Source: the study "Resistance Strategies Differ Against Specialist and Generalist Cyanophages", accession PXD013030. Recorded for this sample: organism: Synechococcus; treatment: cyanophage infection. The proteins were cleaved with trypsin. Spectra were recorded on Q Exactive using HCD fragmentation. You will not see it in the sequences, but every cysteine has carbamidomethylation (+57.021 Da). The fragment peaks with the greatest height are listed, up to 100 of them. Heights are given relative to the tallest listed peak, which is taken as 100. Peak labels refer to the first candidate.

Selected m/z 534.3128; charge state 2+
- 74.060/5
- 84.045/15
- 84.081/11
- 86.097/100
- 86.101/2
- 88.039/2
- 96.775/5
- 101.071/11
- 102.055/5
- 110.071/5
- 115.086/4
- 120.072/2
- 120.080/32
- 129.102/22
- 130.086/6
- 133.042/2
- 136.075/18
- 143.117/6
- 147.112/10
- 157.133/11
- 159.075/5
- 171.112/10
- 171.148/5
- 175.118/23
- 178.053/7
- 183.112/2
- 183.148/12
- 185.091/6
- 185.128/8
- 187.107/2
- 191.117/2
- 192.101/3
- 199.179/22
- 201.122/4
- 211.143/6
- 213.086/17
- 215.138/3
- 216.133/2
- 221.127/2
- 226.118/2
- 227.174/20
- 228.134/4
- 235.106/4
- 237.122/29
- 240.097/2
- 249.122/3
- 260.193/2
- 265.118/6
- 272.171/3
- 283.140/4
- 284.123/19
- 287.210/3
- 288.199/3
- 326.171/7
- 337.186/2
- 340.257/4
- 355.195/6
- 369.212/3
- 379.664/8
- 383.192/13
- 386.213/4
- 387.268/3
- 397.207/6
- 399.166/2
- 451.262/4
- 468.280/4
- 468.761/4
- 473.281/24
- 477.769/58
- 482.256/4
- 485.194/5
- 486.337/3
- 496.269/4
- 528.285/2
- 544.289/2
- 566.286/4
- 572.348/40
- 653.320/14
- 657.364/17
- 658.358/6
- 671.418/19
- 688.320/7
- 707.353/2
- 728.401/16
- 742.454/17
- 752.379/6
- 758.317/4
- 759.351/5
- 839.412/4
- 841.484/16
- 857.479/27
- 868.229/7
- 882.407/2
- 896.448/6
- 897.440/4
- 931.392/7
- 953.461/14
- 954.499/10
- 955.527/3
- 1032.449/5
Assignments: 175.118 (y1) | 288.199 (y2) | 473.281 (y4) | 572.348 (y5) | 671.418 (y6) | 742.454 (y7) | 857.479 (y8) | 477.769 (y9 2+) | 211.143 (b2) | 326.171 (b3) | 397.207 (b4) | 496.269 (b5) | 468.761 (y9-H2O 2+) | 183.148 (a2) | 369.212 (a4) | 468.280 (a5) | 284.123 (int. PDA) | 383.192 (int. PDAV) | 482.256 (int. PDAVV) | 84.045 (immonium Q-NH3) | 86.097 (immonium L/I) | 88.039 (immonium D) | 101.071 (immonium Q)
Likeliest peptide: LPDAVVGQLR (99%)
Modified residues: none
Molecular formula: C47H82N14O14
Calculated mass: 1066.6135 Da
Mass error: -2.3 ppm
Intensity explained: 44%
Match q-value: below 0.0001
Precursor neutral mass: 1066.611 Da